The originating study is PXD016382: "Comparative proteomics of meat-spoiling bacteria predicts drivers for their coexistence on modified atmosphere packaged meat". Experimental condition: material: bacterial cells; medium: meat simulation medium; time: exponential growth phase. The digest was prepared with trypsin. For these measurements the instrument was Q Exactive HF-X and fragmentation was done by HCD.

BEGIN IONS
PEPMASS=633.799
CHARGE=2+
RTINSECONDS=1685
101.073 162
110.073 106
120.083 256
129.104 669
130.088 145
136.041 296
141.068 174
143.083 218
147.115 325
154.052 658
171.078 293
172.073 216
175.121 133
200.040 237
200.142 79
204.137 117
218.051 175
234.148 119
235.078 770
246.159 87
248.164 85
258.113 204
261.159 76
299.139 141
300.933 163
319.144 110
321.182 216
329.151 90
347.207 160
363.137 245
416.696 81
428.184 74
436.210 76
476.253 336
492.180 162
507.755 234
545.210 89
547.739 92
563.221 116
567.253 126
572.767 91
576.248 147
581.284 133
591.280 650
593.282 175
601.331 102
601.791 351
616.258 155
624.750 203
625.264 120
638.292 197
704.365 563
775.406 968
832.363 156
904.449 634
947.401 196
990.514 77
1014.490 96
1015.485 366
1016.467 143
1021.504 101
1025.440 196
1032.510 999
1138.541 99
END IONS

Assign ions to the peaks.
101.073 imm Q | 171.078 b2-CH4SO | 175.121 y1 | 235.078 b2 | 246.159 y2 | 258.113 QE internal | 299.139 b3-CH4SO | 329.151 QEA internal | 347.207 y3 | 363.137 b3 | 428.184 b4-CH4SO | 476.253 y4 | 492.180 b4 | 507.755 y9-H2O++ | 545.210 b5-H2O | 563.221 b5 | 591.280 y5 | 601.791 p-CH4SO++ | 704.365 y6 | 775.406 y7 | 904.449 y8 | 1014.490 y9-H2O | 1015.485 y9-NH3 | 1032.510 y9

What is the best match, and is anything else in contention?
SM(ox)QEAIDETAR
Certainty: 90%

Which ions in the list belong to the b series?
b2, b3, b4 and b5.